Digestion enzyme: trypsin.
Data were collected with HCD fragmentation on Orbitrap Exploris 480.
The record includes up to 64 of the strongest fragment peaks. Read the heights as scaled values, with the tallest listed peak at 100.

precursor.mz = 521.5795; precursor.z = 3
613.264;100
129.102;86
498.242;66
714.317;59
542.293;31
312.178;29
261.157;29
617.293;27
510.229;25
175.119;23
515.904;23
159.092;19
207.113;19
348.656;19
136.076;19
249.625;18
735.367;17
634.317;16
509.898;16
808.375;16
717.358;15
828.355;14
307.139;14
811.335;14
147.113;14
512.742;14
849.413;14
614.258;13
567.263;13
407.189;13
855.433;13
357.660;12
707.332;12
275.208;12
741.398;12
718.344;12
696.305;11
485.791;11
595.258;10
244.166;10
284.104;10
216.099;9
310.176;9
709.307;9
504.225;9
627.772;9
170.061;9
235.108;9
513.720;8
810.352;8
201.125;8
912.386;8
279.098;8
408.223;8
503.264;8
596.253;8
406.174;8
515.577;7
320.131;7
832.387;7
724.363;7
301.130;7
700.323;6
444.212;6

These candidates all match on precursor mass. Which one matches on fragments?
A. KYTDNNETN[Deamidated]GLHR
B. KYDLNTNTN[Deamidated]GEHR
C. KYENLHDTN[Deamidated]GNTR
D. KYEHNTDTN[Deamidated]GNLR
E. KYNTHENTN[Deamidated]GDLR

Answer: B
How many b and y ions match? 2 for A, 13 for B, 1 for C, 1 for D and 2 for E.

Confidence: 0.99
Marked peaks: 136.08 [imm. Y], 175.12 [y1], 216.10 [NT internal], 249.63 [y4²⁺], 279.10 [YD internal], 307.14 [y5²⁺], 312.18 [y2], 348.66 [y6-H2O²⁺], 357.66 [y6²⁺], 406.17 [y7-NH3²⁺], 407.19 [b3], 444.21 [DLNT internal], 498.24 [y4], 513.72 [y9-NH3²⁺], 515.58 [precursor-H2O³⁺], 515.90 [precursor-NH3³⁺], 595.26 [y5-H2O], 596.25 [y5-NH3], 613.26 [y5], 617.29 [b5-NH3], 627.77 [y11-NH3²⁺], 634.32 [b5], 696.31 [y6-H2O], 709.31 [y12-NH3²⁺], 714.32 [y6], 717.36 [b6-H2O], 718.34 [b6-NH3], 735.37 [b6], 810.35 [y7-H2O], 811.34 [y7-NH3], 828.36 [y7], 832.39 [b7-NH3], 849.41 [b7], 912.39 [y8-NH3]